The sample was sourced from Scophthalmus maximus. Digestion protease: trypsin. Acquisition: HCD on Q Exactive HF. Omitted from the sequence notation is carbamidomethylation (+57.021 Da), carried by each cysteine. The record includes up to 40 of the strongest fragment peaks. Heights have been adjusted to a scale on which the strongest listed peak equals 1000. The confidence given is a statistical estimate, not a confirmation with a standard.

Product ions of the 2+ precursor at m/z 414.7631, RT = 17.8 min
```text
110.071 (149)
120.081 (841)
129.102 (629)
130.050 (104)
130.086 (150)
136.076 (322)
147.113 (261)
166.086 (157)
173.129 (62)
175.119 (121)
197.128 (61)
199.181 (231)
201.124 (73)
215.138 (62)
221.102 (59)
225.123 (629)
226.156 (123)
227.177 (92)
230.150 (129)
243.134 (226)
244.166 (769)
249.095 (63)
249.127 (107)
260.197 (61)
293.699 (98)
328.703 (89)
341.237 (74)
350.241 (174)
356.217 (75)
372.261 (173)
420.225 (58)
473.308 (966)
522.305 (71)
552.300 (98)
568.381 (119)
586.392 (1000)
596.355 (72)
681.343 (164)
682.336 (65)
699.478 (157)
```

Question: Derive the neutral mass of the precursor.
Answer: The m/z less the proton mass (1.00728), all multiplied by 2, is 827.512 Da.

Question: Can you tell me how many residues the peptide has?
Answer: 7 residues in total.

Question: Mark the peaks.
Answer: 147.113 = y1 +K, 244.166 = y2 +P, 372.261 = y3 +K, 473.308 = y4 +T, 586.392 = y5 +L, 293.699 = y5++, 699.478 = y6 +L, 350.241 = y6++, 130.050 = b1 +[+42.0106]-S, 243.134 = b2 +L, 356.217 = b3 +L, 129.102 = y1-H2O, 130.086 = y1-NH3, 226.156 = y2-H2O, 568.381 = y5-H2O, 341.237 = y6-H2O++, 225.123 = b2-H2O, 215.138 = a2, 199.181 = internal-LL-CO, 227.177 = internal-LL, 230.150 = internal-TK

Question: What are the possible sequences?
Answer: [+42.0106]-SLLTKPK, 99%

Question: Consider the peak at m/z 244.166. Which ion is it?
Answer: The peak at m/z 244.166 comes from y2, that is, the last 2 residues (PK), charge 1+.

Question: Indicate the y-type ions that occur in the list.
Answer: y1, y2, y3, y4, y5 and y6.

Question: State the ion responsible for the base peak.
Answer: Assignment for m/z 586.392: y5, i.e. the last 5 residues (LTKPK), charge 1+.

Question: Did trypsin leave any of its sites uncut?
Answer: Zero.